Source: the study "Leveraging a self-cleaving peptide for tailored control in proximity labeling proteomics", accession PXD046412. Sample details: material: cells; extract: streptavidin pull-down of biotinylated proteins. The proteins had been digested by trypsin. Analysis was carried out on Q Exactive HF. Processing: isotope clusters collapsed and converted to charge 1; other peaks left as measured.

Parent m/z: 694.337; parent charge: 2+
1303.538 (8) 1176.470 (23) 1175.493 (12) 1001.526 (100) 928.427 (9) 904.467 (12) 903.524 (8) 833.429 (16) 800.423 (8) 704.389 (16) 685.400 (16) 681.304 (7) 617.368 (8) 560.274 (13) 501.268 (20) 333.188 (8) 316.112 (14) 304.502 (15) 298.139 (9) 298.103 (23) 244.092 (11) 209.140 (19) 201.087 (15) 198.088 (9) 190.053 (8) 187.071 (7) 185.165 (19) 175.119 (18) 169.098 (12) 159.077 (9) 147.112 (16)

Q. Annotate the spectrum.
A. 175.119 (y1), 617.368 (y5), 704.389 (y6), 833.429 (y7), 904.467 (y8), 1001.526 (y9), 501.268 (y9^2), 187.071 (b2), 316.112 (b3), 298.103 (b3-H2O), 159.077 (a2), 169.098 (int(AP)), 201.087 (int(EA)), 298.139 (int(EAP))

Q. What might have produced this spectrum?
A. EGEAPAESESLLR (confidence 99%)